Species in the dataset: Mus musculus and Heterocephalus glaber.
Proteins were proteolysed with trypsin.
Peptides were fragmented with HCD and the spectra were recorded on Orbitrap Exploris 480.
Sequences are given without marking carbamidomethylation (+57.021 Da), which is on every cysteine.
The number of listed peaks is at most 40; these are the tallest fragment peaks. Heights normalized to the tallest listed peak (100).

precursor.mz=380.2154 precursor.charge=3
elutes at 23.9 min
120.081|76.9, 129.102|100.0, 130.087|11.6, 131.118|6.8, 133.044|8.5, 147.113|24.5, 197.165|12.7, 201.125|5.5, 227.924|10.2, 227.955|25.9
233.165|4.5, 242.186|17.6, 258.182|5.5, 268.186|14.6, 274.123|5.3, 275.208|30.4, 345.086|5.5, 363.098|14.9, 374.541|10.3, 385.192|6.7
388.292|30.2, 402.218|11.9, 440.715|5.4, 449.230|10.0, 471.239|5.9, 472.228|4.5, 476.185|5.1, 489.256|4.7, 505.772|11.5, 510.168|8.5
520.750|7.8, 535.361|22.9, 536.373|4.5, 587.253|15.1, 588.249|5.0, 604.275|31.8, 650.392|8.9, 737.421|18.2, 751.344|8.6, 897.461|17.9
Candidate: KLCSDFLKK
Probability correct: 99%
Elemental formula: C51H87N13O14S
Theoretical neutral mass: 1137.6216 Da
Mass error: +2.4 ppm
Share of listed intensity explained: 87%
Backbone bonds with an ion: 8 of 8
Order not shown by the fragments: none
Peak assignments: F immonium at 120.08; y1-H2O at 129.10; y1-NH3 at 130.09; C(cam) immonium at 133.04; y1 at 147.11; b2 at 242.19; y2-NH3 at 258.18; y4 2+ at 268.19; int LC at 274.12; y2 at 275.21; int CSD-H2O at 345.09; int CSD at 363.10; precursor-NH3 3+ at 374.54; b3-NH3 at 385.19; y3 at 388.29; b3 at 402.22; y7-NH3 2+ at 440.72; y7 2+ at 449.23; b4-H2O at 471.24; b4-NH3 at 472.23; int LCSD at 476.19; b4 at 489.26; y8 2+ at 505.77; int CSDF at 510.17; y4 at 535.36; b5-NH3 at 587.25; b5 at 604.28; y5 at 650.39; y6 at 737.42; b6 at 751.34; y7 at 897.46